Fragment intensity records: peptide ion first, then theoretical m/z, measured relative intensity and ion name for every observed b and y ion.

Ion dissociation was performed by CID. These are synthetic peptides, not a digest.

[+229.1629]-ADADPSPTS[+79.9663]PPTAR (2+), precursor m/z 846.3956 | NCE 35
Masse 301.207 Int. 2 [b1]
Masse 416.234 Int. 18 [b2]
Masse 444.257 Int. 3 [y4]
Masse 487.271 Int. 6 [b3]
Masse 497.224 Int. 2 [y9++]
Masse 541.309 Int. 71 [y5]
Masse 545.750 Int. 1 [y10++]
Masse 602.298 Int. 100 [b4]
Masse 603.264 Int. 19 [y11++]
Masse 696.296 Int. 5 [y13++]
Masse 699.351 Int. 2 [b5]
Masse 708.308 Int. 3 [y6]
Masse 786.383 Int. 12 [b6]
Masse 809.355 Int. 4 [y7]
Masse 883.436 Int. 3 [b7]
Masse 906.408 Int. 7 [y8]
Masse 984.484 Int. 2 [b8]
Masse 993.440 Int. 11 [y9]
Masse 1090.493 Int. 54 [y10]
Masse 1151.482 Int. 1 [b9]
Masse 1276.557 Int. 6 [y12]
Masse 1517.672 Int. 3 [b13]

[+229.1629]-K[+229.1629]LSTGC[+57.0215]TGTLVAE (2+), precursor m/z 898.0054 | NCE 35
Masse 553.326 Int. 1 [b6++]
Masse 587.428 Int. 3 [b1]
Masse 603.849 Int. 3 [b7++]
Masse 632.360 Int. 6 [b8++]
Masse 682.884 Int. 45 [b9++]
Masse 700.512 Int. 2 [b2]
Masse 739.426 Int. 81 [b10++]
Masse 787.544 Int. 1 [b3]
Masse 788.960 Int. 100 [b11++]
Masse 824.479 Int. 32 [b12++]
Masse 888.592 Int. 4 [b4]
Masse 945.613 Int. 1 [b5]
Masse 1105.644 Int. 2 [b6]
Masse 1206.692 Int. 2 [b7]
Masse 1263.713 Int. 1 [b8]
Masse 1364.761 Int. 2 [b9]
Masse 1477.845 Int. 1 [b10]

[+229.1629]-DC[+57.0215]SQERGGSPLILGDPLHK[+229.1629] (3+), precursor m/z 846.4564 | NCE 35
Masse 257.171 Int. 3 [y2++]
Masse 345.197 Int. 5 [b1]
Masse 362.239 Int. 8 [y4++]
Masse 376.276 Int. 15 [y1]
Masse 448.264 Int. 2 [y6++]
Masse 503.235 Int. 2 [b6++]
Masse 505.228 Int. 5 [b2]
Masse 513.335 Int. 17 [y2]
Masse 603.772 Int. 3 [b9++]
Masse 626.419 Int. 3 [y3]
Masse 652.299 Int. 2 [b10++]
Masse 709.932 Int. 21 [y11++]
Masse 720.318 Int. 3 [b4]
Masse 723.471 Int. 100 [y4]
Masse 821.925 Int. 9 [b13++]
Masse 849.361 Int. 2 [b5]
Masse 850.435 Int. 3 [b14++]
Masse 895.520 Int. 9 [y6]
Masse 907.949 Int. 82 [b15++]
Masse 956.475 Int. 3 [b16++]
Masse 1005.462 Int. 2 [b6]
Masse 1008.604 Int. 6 [y7]
Masse 1013.017 Int. 9 [b17++]
Masse 1017.071 Int. 2 [y17++]
Masse 1081.547 Int. 11 [b18++]
Masse 1097.086 Int. 8 [y18++]
Masse 1121.688 Int. 3 [y8]
Masse 1206.537 Int. 2 [b9]
Masse 1529.758 Int. 2 [b12]
Masse 1814.890 Int. 5 [b15]

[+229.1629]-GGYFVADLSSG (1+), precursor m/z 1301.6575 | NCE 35
Masse 507.276 Int. 8 [b3]
Masse 654.345 Int. 19 [b4]
Masse 753.413 Int. 24 [b5]
Masse 824.450 Int. 15 [b6]
Masse 939.477 Int. 100 [b7]
Masse 1052.561 Int. 32 [b8]
Masse 1139.593 Int. 21 [b9]
Masse 1226.625 Int. 7 [b10]

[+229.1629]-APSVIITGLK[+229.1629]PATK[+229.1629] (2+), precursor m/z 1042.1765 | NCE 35
Masse 301.207 Int. 8 [b1]
Masse 376.276 Int. 22 [y1]
Masse 398.260 Int. 3 [b2]
Masse 477.323 Int. 4 [y2]
Masse 485.292 Int. 9 [b3]
Masse 548.361 Int. 5 [y3]
Masse 584.361 Int. 18 [b4]
Masse 586.892 Int. 8 [y7++]
Masse 637.416 Int. 4 [y8++]
Masse 645.413 Int. 89 [y4]
Masse 693.958 Int. 11 [y9++]
Masse 697.445 Int. 39 [b5]
Masse 719.974 Int. 28 [b10++]
Masse 750.500 Int. 4 [y10++]
Masse 768.500 Int. 1 [b11++]
Masse 804.018 Int. 3 [b12++]
Masse 810.529 Int. 42 [b6]
Masse 854.542 Int. 5 [b13++]
Masse 892.076 Int. 100 [y13++]
Masse 911.576 Int. 23 [b7]
Masse 968.598 Int. 19 [b8]
Masse 1002.671 Int. 67 [y5]
Masse 1081.682 Int. 20 [b9]
Masse 1115.755 Int. 7 [y6]
Masse 1172.777 Int. 37 [y7]
Masse 1273.824 Int. 42 [y8]
Masse 1386.908 Int. 28 [y9]
Masse 1438.940 Int. 50 [b10]
Masse 1499.993 Int. 11 [y10]
Masse 1599.061 Int. 1 [y11]
Masse 1607.030 Int. 6 [b12]
Masse 1686.093 Int. 4 [y12]
Masse 1708.077 Int. 8 [b13]
Masse 1783.146 Int. 18 [y13]

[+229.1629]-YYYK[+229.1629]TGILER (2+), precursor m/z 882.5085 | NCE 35
Masse 304.162 Int. 1 [y2]
Masse 393.234 Int. 33 [b1]
Masse 417.246 Int. 7 [y3]
Masse 523.332 Int. 4 [y7++]
Masse 530.330 Int. 5 [y4]
Masse 556.297 Int. 21 [b2]
Masse 587.351 Int. 20 [y5]
Masse 589.337 Int. 12 [b5++]
Masse 604.864 Int. 7 [y8++]
Masse 617.847 Int. 15 [b6++]
Masse 674.389 Int. 51 [b7++]
Masse 686.395 Int. 36 [y9++]
Masse 688.399 Int. 27 [y6]
Masse 719.360 Int. 10 [b3]
Masse 730.931 Int. 49 [b8++]
Masse 795.453 Int. 71 [b9++]
Masse 1045.657 Int. 16 [y7]
Masse 1076.618 Int. 22 [b4]
Masse 1177.666 Int. 14 [b5]
Masse 1208.720 Int. 36 [y8]
Masse 1234.687 Int. 9 [b6]
Masse 1347.771 Int. 22 [b7]
Masse 1371.783 Int. 63 [y9]
Masse 1460.855 Int. 18 [b8]
Masse 1589.898 Int. 100 [b9]

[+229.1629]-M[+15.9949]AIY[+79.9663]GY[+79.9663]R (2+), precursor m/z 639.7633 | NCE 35
Masse 359.604 Int. 4 [y4++]
Masse 377.206 Int. 66 [b1]
Masse 416.146 Int. 3 [y5++]
Masse 418.149 Int. 7 [y2]
Masse 448.243 Int. 34 [b2]
Masse 451.664 Int. 1 [y6++]
Masse 475.170 Int. 24 [y3]
Masse 561.327 Int. 69 [b3]
Masse 718.200 Int. 55 [y4]
Masse 804.356 Int. 32 [b4]
Masse 831.284 Int. 42 [y5]
Masse 861.378 Int. 12 [b5]
Masse 902.321 Int. 100 [y6]
Masse 1104.408 Int. 35 [b6]

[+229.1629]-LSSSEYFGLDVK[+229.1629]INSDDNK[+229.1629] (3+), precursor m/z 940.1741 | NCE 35
Masse 343.254 Int. 8 [b1]
Masse 376.276 Int. 7 [y1]
Masse 430.286 Int. 2 [b2]
Masse 490.319 Int. 45 [y2]
Masse 517.318 Int. 3 [b3]
Masse 517.769 Int. 2 [y7++]
Masse 604.350 Int. 3 [b4]
Masse 605.346 Int. 27 [y3]
Masse 696.398 Int. 9 [y8++]
Masse 720.373 Int. 3 [y4]
Masse 733.393 Int. 12 [b5]
Masse 745.933 Int. 100 [y9++]
Masse 803.446 Int. 11 [y10++]
Masse 807.405 Int. 8 [y5]
Masse 859.988 Int. 5 [y11++]
Masse 888.499 Int. 25 [y12++]
Masse 892.995 Int. 42 [b12++]
Masse 896.456 Int. 18 [b6]
Masse 921.448 Int. 18 [y6]
Masse 949.537 Int. 8 [b13++]
Masse 962.033 Int. 4 [y13++]
Masse 1006.559 Int. 12 [b14++]
Masse 1034.532 Int. 13 [y7]
Masse 1043.525 Int. 29 [b7]
Masse 1050.075 Int. 8 [b15++]
Masse 1100.546 Int. 7 [b8]
Masse 1107.588 Int. 49 [b16++]
Masse 1151.602 Int. 4 [y16++]
Masse 1165.102 Int. 82 [b17++]
Masse 1195.118 Int. 10 [y17++]
Masse 1213.630 Int. 8 [b9]
Masse 1222.123 Int. 7 [b18++]
Masse 1238.634 Int. 25 [y18++]
Masse 1328.657 Int. 44 [b10]
Masse 1391.789 Int. 5 [y8]
Masse 1427.726 Int. 5 [b11]
Masse 1490.858 Int. 2 [y9]
Masse 1605.885 Int. 1 [y10]
Masse 1775.990 Int. 1 [y12]

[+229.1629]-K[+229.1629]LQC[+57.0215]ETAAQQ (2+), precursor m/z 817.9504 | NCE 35
Masse 559.326 Int. 12 [b5++]
Masse 587.428 Int. 7 [b1]
Masse 609.849 Int. 21 [b6++]
Masse 645.368 Int. 40 [b7++]
Masse 680.887 Int. 51 [b8++]
Masse 700.512 Int. 4 [b2]
Masse 744.916 Int. 100 [b9++]
Masse 828.571 Int. 4 [b3]
Masse 988.601 Int. 1 [b4]
Masse 1117.644 Int. 5 [b5]
Masse 1218.692 Int. 4 [b6]
Masse 1289.729 Int. 6 [b7]
Masse 1360.766 Int. 11 [b8]
Masse 1488.824 Int. 2 [b9]

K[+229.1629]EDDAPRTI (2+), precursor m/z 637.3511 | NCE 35
Masse 389.251 Int. 1 [y3]
Masse 486.303 Int. 8 [y4]
Masse 487.308 Int. 10 [b2]
Masse 521.280 Int. 11 [b7++]
Masse 557.341 Int. 100 [y5]
Masse 571.804 Int. 7 [b8++]
Masse 602.335 Int. 40 [b3]
Masse 672.367 Int. 29 [y6]
Masse 717.362 Int. 96 [b4]
Masse 787.394 Int. 4 [y7]
Masse 788.399 Int. 15 [b5]

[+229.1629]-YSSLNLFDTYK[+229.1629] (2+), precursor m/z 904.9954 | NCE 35
Masse 376.276 Int. 19 [y1]
Masse 393.234 Int. 10 [b1]
Masse 480.266 Int. 8 [b2]
Masse 539.339 Int. 15 [y2]
Masse 567.298 Int. 14 [b3]
Masse 640.387 Int. 100 [y3]
Masse 680.382 Int. 13 [b4]
Masse 755.414 Int. 19 [y4]
Masse 794.425 Int. 31 [b5]
Masse 907.509 Int. 6 [b6]
Masse 1015.566 Int. 13 [y6]
Masse 1054.577 Int. 15 [b7]
Masse 1129.609 Int. 17 [y7]
Masse 1169.604 Int. 76 [b8]
Masse 1242.693 Int. 8 [y8]
Masse 1270.652 Int. 6 [b9]
Masse 1329.725 Int. 9 [y9]
Masse 1416.757 Int. 21 [y10]
Masse 1433.715 Int. 6 [b10]

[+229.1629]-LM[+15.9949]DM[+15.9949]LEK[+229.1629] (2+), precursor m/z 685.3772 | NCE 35
Masse 343.254 Int. 18 [b1]
Masse 376.276 Int. 41 [y1]
Masse 440.736 Int. 1 [y5++]
Masse 490.290 Int. 6 [b2]
Masse 505.318 Int. 12 [y2]
Masse 514.254 Int. 4 [y6++]
Masse 605.317 Int. 100 [b3]
Masse 618.402 Int. 44 [y3]
Masse 752.352 Int. 3 [b4]
Masse 765.438 Int. 78 [y4]
Masse 865.436 Int. 5 [b5]
Masse 880.465 Int. 8 [y5]
Masse 994.479 Int. 20 [b6]
Masse 1027.500 Int. 9 [y6]

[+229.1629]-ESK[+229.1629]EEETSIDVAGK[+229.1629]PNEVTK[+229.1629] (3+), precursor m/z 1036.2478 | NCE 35
Masse 359.213 Int. 3 [b1]
Masse 376.276 Int. 9 [y1]
Masse 446.245 Int. 2 [b2]
Masse 458.769 Int. 4 [y6++]
Masse 466.776 Int. 1 [b4++]
Masse 477.323 Int. 11 [y2]
Masse 531.298 Int. 2 [b5++]
Masse 576.392 Int. 9 [y3]
Masse 595.819 Int. 3 [b6++]
Masse 637.398 Int. 11 [y7++]
Masse 646.343 Int. 11 [b7++]
Masse 665.908 Int. 22 [y8++]
Masse 689.859 Int. 4 [b8++]
Masse 701.427 Int. 13 [y9++]
Masse 705.434 Int. 5 [y4]
Masse 746.401 Int. 4 [b9++]
Masse 750.961 Int. 80 [y10++]
Masse 803.503 Int. 37 [b3]
Masse 808.475 Int. 6 [y11++]
Masse 819.477 Int. 4 [y5]
Masse 853.448 Int. 15 [b11++]
Masse 865.017 Int. 7 [y12++]
Masse 888.967 Int. 15 [b12++]
Masse 908.533 Int. 8 [y13++]
Masse 916.530 Int. 100 [y6]
Masse 917.478 Int. 47 [b13++]
Masse 932.545 Int. 9 [b4]
Masse 959.057 Int. 15 [y14++]
Masse 1061.588 Int. 10 [b5]
Masse 1088.099 Int. 5 [y16++]
Masse 1096.107 Int. 100 [b14++]
Masse 1144.633 Int. 4 [b15++]
Masse 1152.620 Int. 3 [y17++]
Masse 1190.630 Int. 9 [b6]
Masse 1201.655 Int. 5 [b16++]
Masse 1266.176 Int. 12 [b17++]
Masse 1273.788 Int. 4 [y7]
Masse 1291.678 Int. 4 [b7]
Masse 1315.710 Int. 15 [b18++]
Masse 1330.809 Int. 14 [y8]
Masse 1331.249 Int. 7 [y18++]
Masse 1366.234 Int. 8 [b19++]
Masse 1374.765 Int. 14 [y19++]
Masse 1378.710 Int. 4 [b8]
Masse 1401.847 Int. 13 [y9]
Masse 1491.794 Int. 5 [b9]
Masse 1500.915 Int. 6 [y10]
Masse 1606.821 Int. 35 [b10]
Masse 1615.942 Int. 4 [y11]
Masse 1705.890 Int. 6 [b11]
Masse 1729.026 Int. 5 [y12]
Masse 1776.927 Int. 8 [b12]
Masse 1816.058 Int. 2 [y13]
Masse 1833.948 Int. 4 [b13]
Masse 1917.106 Int. 5 [y14]

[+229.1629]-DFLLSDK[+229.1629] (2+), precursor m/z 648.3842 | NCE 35
Masse 345.197 Int. 34 [b1]
Masse 346.213 Int. 4 [y4++]
Masse 376.276 Int. 100 [y1]
Masse 491.303 Int. 13 [y2]
Masse 492.266 Int. 33 [b2]
Masse 578.335 Int. 49 [y3]
Masse 605.350 Int. 52 [b3]
Masse 691.419 Int. 44 [y4]
Masse 718.434 Int. 38 [b4]
Masse 804.503 Int. 23 [y5]
Masse 805.466 Int. 21 [b5]
Masse 920.493 Int. 93 [b6]
Masse 951.571 Int. 32 [y6]